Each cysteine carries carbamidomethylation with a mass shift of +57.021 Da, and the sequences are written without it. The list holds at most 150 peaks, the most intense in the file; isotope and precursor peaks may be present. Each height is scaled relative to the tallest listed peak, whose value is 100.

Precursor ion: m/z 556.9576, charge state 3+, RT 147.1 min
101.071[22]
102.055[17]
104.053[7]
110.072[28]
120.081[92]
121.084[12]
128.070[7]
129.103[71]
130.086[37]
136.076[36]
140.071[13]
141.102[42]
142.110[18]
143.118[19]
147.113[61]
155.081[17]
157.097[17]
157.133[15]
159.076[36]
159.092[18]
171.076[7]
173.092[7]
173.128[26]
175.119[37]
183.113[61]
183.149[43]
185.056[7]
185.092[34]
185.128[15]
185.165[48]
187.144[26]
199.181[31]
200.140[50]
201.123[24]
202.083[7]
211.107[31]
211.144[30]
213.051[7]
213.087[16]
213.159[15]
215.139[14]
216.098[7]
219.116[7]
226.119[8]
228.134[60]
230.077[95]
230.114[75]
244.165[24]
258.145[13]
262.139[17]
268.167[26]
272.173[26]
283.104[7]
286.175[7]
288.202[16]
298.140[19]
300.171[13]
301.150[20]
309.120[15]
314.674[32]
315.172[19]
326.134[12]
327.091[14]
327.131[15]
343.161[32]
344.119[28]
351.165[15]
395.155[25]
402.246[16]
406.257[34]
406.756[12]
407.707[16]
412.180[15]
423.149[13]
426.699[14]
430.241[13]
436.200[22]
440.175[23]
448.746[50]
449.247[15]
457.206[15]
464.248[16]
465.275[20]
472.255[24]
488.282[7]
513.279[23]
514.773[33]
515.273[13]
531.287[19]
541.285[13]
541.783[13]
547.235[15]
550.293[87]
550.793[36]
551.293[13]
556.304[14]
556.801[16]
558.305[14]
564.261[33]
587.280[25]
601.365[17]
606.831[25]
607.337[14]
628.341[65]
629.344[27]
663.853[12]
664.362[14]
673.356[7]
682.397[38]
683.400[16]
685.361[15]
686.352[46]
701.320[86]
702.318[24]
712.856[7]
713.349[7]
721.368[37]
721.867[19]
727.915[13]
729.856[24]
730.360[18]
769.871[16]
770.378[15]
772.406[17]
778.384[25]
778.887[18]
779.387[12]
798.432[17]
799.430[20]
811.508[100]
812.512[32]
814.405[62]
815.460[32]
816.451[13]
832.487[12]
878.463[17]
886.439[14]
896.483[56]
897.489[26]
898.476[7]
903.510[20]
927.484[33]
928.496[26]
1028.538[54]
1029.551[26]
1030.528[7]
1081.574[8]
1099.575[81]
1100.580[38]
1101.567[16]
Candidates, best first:
- LNDNIATLLHQSSDK 99%
PTMs: none; Calculated mass: 1667.8479 Da; Error: +1.9 ppm; Bond coverage: 13 of 14; Source protein: Myosin-9 (MYH9, P35579); Position in protein: 592-606; Residues whose order the peaks leave open: none
Fragment annotation: Q immonium (101.071), H immonium (110.072), y(1)-H2O (129.103), y(1)-NH3 (130.086), y(1) (147.113), a(2) (200.140), b(2)-NH3 (211.107), b(2) (228.134), y(2) (262.139), internal-IAT-H2O (268.167), internal-IAT (286.175), b(3)-NH3 (326.134), b(3) (343.161), internal-NDN (344.119), y(6)++ (351.165), y(7)++ (407.707), y(4) (436.200), b(4)-NH3 (440.175), b(4) (457.206), y(8)++ (464.248), y(9)++ (514.773), y(9)++ isotope (515.273), y(10)-H2O++ (541.285), y(10)-NH3++ (541.783), y(5)-NH3 (547.235), y(10)++ (550.293), y(10)++ isotope (550.793), y(10)++ 2nd isotope (551.293), y(5) (564.261), y(11)++ (606.831), y(11)++ isotope (607.337), y(12)++ (663.853), y(6) (701.320), y(6) isotope (702.318), y(13)-NH3++ (712.856), y(13)++ (721.368), y(13)++ isotope (721.867), y(14)-NH3++ (769.871), y(14)-NH3++ isotope (770.378), y(14)++ (778.384), y(14)++ isotope (778.887), y(14)++ 2nd isotope (779.387), y(7) (814.405), y(8) (927.484), y(9) (1028.538), y(10)-H2O (1081.574), y(10) (1099.575), y(10) isotope (1100.580)

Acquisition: Source organism: Homo sapiens. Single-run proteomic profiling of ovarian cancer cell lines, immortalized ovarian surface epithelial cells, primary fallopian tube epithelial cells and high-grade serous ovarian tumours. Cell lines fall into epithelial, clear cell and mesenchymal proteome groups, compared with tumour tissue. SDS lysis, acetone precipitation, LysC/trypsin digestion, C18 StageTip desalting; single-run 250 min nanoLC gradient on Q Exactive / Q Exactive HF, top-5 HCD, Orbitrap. Recorded for this sample: material: cell line; strain: IOSE7576. MS/MS fragmentation: HCD.